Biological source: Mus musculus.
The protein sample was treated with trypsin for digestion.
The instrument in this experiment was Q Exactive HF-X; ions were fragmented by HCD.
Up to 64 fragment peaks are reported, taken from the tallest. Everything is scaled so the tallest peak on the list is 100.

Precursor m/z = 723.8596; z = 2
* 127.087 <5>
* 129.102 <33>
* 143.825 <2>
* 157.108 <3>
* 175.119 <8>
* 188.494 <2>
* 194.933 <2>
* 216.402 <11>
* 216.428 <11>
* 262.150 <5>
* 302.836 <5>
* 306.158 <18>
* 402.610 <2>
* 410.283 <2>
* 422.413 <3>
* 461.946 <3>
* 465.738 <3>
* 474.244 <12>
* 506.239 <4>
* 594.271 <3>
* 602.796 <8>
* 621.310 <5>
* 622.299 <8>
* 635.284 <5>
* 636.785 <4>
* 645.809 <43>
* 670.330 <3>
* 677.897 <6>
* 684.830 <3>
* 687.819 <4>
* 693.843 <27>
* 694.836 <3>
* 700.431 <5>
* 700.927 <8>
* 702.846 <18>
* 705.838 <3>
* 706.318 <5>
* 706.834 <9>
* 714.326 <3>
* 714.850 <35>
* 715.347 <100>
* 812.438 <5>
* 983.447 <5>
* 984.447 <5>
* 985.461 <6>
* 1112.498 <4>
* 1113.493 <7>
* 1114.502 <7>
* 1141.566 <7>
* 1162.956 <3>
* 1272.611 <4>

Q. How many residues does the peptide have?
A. 11 amino acid residues.

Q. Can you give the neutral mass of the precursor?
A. 1445.705 Da [(m/z − 1.00728) × 2].

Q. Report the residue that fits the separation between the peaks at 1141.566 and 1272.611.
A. Delta = 131.045; match: methionine (M) (residue mass 131.040).

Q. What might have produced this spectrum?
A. LEQERREAEMR (confidence 98%)

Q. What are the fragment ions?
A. 157.11 [y1-18], 175.12 [y1], 306.16 [y2], 465.74 [y7-17(2+)], 474.24 [y7(2+)], 506.24 [y4], 602.80 [y9(2+)], 635.28 [y5], 714.85 [precursor-18(2+)], 715.35 [precursor-17(2+)], 812.44 [b6], 1141.57 [b9], 1272.61 [b10]

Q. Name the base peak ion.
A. m/z 715.347 is labelled precursor-17(2+), which refers to the whole peptide after loss of ammonia.

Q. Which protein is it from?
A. GRB10-interacting GYF protein 2 (Gigyf2, Q6Y7W8), residues 738 to 748.